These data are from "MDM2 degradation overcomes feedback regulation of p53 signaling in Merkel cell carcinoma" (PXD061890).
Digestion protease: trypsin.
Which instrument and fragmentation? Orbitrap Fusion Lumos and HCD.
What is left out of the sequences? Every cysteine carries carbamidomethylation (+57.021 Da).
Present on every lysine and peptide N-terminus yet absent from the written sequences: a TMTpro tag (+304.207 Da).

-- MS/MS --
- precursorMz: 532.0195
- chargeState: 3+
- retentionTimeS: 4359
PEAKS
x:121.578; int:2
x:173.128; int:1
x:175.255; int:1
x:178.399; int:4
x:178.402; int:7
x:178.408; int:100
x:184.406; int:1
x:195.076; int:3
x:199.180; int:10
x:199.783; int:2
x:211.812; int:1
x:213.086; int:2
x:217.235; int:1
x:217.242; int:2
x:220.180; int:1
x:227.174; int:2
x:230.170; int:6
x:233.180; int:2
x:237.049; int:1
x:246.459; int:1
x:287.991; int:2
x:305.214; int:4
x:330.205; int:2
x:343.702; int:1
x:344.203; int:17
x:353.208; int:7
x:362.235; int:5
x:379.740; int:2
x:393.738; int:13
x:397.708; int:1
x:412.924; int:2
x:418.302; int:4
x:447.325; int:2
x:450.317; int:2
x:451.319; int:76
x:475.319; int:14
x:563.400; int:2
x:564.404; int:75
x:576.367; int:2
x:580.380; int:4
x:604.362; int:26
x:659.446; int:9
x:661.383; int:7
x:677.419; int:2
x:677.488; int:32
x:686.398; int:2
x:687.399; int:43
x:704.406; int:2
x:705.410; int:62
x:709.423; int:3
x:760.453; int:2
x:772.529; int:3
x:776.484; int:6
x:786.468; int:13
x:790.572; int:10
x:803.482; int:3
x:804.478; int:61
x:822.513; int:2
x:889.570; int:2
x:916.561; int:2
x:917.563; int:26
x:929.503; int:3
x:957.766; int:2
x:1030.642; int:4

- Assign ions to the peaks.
  451.319 y1 +K; 564.404 y2 +I; 677.488 y3 +L; 790.572 y4 +L; 362.235 b1 +G; 475.319 b2 +I; 604.362 b3 +E; 705.410 b4 +T; 804.478 b5 +V; 917.563 b6 +L; 1030.642 b7 +L; 687.399 b4-H2O; 786.468 b5-H2O; 447.325 a2; 576.367 a3; 677.419 a4; 776.484 a5; 889.570 a6; 199.180 internal LL-CO; 227.174 internal LL; 305.214 whole tag

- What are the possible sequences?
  {"GIETVLLIK": "near certain, 99%"}

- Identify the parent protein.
  Structural maintenance of chromosomes protein 6 (SMC6, Q96SB8), residues 607 to 615.

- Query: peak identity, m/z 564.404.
  m/z 564.404 is y2: the last 2 residues (IK), charge 1+.

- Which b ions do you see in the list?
  b1, b2, b3, b4, b5, b6 and b7.

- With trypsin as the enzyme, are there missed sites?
  None were missed.